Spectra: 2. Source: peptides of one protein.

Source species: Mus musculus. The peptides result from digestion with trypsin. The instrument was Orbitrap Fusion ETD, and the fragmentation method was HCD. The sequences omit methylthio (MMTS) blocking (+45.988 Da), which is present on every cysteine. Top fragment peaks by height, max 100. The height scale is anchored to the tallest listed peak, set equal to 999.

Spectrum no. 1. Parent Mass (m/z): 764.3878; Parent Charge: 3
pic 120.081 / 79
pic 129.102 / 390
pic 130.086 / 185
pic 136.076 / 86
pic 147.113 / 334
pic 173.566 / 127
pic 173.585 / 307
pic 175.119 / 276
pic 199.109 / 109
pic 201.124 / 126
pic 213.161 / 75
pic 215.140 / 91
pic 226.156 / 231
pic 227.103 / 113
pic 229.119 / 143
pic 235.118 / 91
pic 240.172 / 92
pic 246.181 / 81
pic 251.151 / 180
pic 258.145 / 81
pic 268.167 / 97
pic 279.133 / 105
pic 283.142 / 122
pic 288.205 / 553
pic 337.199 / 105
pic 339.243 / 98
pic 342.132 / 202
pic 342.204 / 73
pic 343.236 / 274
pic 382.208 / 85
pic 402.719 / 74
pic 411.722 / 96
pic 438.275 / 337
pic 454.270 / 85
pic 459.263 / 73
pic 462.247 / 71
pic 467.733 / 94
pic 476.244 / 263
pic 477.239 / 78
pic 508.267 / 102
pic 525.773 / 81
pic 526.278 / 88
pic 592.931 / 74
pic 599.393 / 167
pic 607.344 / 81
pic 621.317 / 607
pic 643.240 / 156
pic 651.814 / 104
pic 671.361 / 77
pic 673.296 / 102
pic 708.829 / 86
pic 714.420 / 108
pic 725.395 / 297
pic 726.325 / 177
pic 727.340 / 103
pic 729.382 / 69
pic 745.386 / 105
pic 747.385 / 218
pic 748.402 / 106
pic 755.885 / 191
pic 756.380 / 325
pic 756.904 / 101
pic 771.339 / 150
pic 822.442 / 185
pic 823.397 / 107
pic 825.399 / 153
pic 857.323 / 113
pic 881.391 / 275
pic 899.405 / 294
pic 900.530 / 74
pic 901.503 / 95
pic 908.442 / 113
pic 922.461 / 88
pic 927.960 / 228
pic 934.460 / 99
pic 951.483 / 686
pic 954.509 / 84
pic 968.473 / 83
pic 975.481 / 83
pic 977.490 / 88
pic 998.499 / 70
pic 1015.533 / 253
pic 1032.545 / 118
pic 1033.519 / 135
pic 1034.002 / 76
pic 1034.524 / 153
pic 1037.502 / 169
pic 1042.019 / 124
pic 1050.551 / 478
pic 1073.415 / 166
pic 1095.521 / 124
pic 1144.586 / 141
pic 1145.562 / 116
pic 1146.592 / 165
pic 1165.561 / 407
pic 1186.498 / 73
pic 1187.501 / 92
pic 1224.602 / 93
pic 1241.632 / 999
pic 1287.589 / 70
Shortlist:
- KPHLMSQEVPEDWDKQPVK | very strong, 99%
Marked peaks: y1 147.113; y2 246.181; y3 343.236; y5 599.393; y6 714.420; y8 1015.533; y8^2 508.267; y9 1144.586; y10 1241.632; y10^2 621.317; y15^2 908.442; y17^2 1033.519; b2 226.156; b5 607.344; b7 822.442; b7^2 411.722; b8 951.483; b8^2 476.244; b9 1050.551; b9^2 525.773; y1-H2O 129.102; y1-NH3 130.086; y4-NH3 454.270; y8-NH3 998.499; y10-NH3 1224.602; b7-H2O^2 402.719; b8-NH3 934.460; b8-NH3^2 467.733; b9-H2O 1032.545; PED internal 342.132; PEDWD internal 643.240; PEDWDK internal 771.339; b9^2 M+1 526.278

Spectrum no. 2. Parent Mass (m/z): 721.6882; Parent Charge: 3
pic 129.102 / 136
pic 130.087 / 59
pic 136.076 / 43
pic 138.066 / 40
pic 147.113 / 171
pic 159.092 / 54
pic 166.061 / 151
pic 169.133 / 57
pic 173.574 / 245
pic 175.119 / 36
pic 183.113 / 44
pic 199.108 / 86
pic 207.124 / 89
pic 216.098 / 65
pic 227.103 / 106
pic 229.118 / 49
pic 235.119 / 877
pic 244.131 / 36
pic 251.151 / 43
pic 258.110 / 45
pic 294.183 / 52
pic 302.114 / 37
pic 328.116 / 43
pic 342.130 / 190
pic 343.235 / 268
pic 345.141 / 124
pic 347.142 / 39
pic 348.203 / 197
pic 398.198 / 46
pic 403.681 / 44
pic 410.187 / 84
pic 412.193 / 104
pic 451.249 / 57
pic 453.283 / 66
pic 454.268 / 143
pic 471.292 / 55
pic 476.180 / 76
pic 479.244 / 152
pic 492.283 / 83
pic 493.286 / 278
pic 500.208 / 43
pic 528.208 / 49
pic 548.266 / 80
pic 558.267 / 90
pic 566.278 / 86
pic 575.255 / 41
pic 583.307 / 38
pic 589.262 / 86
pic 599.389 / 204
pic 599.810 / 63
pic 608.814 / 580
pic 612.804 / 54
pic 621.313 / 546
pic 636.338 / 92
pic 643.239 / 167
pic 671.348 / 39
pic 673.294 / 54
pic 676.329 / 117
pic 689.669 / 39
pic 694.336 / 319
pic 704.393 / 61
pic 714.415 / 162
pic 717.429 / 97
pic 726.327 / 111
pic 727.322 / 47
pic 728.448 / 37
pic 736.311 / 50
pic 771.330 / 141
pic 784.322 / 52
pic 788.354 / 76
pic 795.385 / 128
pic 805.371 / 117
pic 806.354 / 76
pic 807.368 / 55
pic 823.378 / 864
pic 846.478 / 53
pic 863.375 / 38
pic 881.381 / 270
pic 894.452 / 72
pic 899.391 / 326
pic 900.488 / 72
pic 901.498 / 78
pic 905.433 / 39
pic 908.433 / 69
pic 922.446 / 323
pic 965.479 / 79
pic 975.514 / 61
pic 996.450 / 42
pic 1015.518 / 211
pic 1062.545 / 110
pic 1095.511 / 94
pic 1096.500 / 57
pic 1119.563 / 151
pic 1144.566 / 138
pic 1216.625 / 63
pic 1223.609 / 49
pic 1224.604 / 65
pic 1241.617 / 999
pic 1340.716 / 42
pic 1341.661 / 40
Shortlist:
- PHLMSQEVPEDWDKQPVK | very strong, 98%
Marked peaks: y1 147.113; y3 343.235; y4 471.292; y5 599.389; y6 714.415; y7 900.488; y8 1015.518; y9 1144.566; y10 1241.617; y10^2 621.313; y15^2 908.433; b2 235.119; b3 348.203; b4 479.244; b5 566.278; b6 694.336; b7 823.378; b7^2 412.193; b8 922.446; y1-H2O 129.102; y1-NH3 130.087; y4-H2O 453.283; y4-NH3 454.268; y10-H2O 1223.609; y10-NH3^2 612.804; b5-H2O 548.266; b6-H2O 676.329; b7-H2O 805.371; b7-NH3 806.354; b7-NH3^2 403.681; a2 207.124; a4 451.249; a7 795.385; a8 894.452; PE-CO internal 199.108; SQ internal 216.098; PE internal 227.103; EV internal 229.118; DK internal 244.131; HL internal 251.151; QE internal 258.110; DW internal 302.114; PED internal 342.130; SQE internal 345.141; MSQ internal 347.142; MSQE internal 476.180; PEDW internal 528.208; WDKQ internal 558.267; PEDWD internal 643.239; PEDWDK internal 771.330; imm. W 159.092; y7 M+1 901.498; y10-H2O M+1 1224.604

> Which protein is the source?
Protein disulfide-isomerase (P4hb, P09103).

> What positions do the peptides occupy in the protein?
KPHLMSQEVPEDWDKQPVK (354-372), PHLMSQEVPEDWDKQPVK (355-372).

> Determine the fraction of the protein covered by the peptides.
Coverage by residue: 19 of 509 (4%).